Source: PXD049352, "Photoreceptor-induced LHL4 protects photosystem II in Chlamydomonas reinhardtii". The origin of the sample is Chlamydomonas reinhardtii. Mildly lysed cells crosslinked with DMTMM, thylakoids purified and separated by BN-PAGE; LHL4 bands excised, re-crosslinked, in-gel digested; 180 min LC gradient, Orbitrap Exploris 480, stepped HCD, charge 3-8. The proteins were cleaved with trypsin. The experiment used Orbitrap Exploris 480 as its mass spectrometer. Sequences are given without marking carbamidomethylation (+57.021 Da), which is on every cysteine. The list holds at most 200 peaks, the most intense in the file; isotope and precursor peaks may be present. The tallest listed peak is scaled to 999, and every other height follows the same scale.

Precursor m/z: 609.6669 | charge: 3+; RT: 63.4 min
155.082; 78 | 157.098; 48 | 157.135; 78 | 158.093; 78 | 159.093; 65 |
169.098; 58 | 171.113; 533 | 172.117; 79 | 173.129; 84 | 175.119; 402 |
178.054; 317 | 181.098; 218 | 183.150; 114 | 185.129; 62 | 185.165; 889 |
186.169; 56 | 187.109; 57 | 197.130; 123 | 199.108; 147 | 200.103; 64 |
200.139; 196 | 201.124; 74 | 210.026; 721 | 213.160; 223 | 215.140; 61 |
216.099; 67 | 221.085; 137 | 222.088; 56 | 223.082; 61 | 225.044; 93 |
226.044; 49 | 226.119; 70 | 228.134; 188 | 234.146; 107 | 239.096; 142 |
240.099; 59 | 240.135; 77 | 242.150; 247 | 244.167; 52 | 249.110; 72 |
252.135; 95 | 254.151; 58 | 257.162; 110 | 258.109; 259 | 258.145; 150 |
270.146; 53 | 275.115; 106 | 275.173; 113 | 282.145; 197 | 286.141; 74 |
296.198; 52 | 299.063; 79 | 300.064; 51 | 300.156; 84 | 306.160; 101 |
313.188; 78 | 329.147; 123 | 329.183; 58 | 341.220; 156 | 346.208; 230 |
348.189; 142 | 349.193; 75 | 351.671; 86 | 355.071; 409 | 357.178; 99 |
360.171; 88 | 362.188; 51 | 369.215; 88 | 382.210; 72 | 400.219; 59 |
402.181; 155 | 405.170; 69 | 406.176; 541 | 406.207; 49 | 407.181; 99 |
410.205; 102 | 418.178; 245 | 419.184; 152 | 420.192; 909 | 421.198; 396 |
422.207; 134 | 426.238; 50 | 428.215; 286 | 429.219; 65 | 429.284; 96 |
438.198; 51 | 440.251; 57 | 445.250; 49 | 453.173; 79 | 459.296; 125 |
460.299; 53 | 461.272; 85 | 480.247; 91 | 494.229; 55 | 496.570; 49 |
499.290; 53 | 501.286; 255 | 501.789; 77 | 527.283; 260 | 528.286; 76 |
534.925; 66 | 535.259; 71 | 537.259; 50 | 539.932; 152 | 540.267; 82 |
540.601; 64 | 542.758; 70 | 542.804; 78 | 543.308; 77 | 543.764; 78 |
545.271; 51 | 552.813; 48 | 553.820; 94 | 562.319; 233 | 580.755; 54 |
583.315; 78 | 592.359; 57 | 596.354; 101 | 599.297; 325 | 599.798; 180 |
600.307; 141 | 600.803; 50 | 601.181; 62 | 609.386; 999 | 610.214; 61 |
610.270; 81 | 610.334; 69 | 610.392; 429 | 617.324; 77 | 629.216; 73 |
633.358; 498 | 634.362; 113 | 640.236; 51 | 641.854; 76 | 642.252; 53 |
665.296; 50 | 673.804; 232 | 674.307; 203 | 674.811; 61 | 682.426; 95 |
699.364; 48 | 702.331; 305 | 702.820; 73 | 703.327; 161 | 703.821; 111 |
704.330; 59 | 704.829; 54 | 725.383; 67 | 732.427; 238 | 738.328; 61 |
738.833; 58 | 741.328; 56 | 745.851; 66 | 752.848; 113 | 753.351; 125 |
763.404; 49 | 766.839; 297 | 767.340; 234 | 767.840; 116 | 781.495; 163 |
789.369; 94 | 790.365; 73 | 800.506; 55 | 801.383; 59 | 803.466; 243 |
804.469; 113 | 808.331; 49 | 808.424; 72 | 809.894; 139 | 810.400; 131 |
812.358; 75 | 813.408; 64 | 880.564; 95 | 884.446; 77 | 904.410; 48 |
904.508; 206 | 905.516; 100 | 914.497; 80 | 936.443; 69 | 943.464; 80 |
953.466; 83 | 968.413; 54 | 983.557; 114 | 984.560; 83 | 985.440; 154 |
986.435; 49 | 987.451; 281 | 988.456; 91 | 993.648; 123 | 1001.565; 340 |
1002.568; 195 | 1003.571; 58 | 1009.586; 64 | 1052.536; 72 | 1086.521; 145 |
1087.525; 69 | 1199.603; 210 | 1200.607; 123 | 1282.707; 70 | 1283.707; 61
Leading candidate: VAAADVPTTPTAVATLNSK, 99%
Modifications: none | Elemental formula: C79H135N21O28 | Monoisotopic mass: 1825.9785 Da | Explained intensity: 25% | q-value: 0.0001 | Protein: FAS1 domain-containing protein (CHLRE_12g492600v5, A8JDR9) | Observed mass: 1825.979 Da | Residues whose order the peaks leave open: V1-A2, P7-T8, S18-K19
Assignments:
171.113: b(2)
633.358: y(6)
1001.565: y(10)
428.215: b(5)
527.283: b(6)
258.109: internal AAD
501.286: y(10)^2
242.150: b(3)
803.466: y(8)
732.427: y(7)
562.319: y(5)
904.508: y(9)
282.145: internal PTT-H2O
1002.568: y(10) 13C
348.189: y(3)
329.147: internal AAAD
983.557: y(10)-H2O
634.362: y(6) 13C
804.469: y(8) 13C
234.146: y(2)
410.205: b(5)-H2O
905.516: y(9) 13C
357.178: internal AADV
252.135: internal PTA-H2O
369.215: internal PTAV
461.272: y(4)
300.156: internal PTT
984.560: y(10)-H2O 13C
172.117: b(2) 13C
542.804: y(11)-H2O^2
313.188: b(4)
501.789: y(10)^2 13C
543.308: y(11)-H2O^2 13C
528.286: b(6) 13C
641.854: y(13)-H2O^2
349.193: y(3) 13C
286.141: internal ADV
808.424: b(9)-H2O
1282.707: y(13)-H2O
725.383: b(8)
429.219: b(5) 13C
1283.707: y(13)-H2O 13C
400.219: a(5)
329.183: internal TLN
1003.571: y(10) 13C2
440.251: internal PTAVA
499.290: a(6)
270.146: internal PTA